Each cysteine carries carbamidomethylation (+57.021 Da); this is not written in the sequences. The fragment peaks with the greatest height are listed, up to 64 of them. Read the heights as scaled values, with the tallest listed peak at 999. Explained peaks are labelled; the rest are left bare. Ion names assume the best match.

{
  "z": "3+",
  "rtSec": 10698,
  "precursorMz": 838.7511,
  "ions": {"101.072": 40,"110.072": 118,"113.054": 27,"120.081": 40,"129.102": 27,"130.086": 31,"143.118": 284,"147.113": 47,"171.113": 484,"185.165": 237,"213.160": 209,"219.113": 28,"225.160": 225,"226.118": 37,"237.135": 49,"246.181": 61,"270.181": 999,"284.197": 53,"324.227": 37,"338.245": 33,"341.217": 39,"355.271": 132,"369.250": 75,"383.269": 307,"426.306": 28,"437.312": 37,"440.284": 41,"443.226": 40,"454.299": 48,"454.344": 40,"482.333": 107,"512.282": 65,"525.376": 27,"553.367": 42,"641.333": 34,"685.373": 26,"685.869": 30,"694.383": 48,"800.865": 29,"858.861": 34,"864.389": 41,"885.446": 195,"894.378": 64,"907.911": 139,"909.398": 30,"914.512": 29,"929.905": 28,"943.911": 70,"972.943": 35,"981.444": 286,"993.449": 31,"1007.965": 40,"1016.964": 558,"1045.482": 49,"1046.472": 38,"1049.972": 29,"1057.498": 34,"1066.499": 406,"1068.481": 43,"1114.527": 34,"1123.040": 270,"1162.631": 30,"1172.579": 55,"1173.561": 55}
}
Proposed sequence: no confident match

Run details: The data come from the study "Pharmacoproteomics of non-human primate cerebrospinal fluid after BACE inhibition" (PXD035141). Derived from Macaca mulatta. Sample details: material: cerebrospinal fluid. Proteolysis: trypsin. Mass spectrometer Q Exactive, fragmentation HCD.